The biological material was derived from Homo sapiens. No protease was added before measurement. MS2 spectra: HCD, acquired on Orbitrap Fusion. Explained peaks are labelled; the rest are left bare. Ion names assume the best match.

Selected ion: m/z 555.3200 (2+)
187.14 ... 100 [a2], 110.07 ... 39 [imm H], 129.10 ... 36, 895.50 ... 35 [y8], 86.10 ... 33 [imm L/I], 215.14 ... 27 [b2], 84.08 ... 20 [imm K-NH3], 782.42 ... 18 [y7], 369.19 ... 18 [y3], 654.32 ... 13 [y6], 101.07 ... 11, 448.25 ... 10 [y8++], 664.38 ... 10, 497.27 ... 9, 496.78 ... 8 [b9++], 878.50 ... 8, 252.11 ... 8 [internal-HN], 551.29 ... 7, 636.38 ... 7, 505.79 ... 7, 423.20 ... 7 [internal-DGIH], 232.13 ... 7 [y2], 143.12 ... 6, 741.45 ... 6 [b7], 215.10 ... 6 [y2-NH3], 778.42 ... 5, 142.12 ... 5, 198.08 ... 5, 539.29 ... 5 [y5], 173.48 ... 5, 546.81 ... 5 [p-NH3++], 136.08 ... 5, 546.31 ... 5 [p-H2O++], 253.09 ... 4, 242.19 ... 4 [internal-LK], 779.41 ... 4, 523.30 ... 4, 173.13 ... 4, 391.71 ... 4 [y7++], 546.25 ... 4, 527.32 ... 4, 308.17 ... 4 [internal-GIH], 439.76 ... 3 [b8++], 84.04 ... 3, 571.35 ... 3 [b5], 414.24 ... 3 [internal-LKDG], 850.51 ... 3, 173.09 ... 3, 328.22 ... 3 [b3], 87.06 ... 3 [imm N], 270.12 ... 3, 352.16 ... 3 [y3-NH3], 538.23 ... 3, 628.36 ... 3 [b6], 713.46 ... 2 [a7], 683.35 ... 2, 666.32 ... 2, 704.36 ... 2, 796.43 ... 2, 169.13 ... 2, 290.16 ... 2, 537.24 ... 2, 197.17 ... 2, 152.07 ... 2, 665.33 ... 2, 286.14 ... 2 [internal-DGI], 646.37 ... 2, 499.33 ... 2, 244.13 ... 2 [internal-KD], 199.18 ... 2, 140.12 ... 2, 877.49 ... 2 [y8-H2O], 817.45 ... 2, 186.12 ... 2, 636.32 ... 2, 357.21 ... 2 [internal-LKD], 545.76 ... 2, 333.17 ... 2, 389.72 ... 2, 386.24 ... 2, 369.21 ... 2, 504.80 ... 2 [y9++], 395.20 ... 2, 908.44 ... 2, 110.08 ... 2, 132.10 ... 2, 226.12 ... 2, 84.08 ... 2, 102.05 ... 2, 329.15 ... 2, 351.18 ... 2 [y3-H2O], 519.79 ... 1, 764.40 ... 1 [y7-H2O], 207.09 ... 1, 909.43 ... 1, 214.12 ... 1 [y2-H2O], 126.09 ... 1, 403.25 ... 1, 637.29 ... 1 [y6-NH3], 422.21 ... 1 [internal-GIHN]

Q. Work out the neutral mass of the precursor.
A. Neutral mass = 2 × (m/z − 1.00728) = 1108.625 Da.

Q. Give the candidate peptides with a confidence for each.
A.
- TILKDGIHNV, 0.99

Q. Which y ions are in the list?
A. y2, y3, y5, y6, y7, y8 and y9.

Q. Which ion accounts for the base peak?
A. Ion: a2. m/z: 187.14. Corresponds to the first 2 residues (TI), charge 1+, minus CO.

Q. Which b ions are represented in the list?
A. b2, b3, b5, b6, b7, b8 and b9.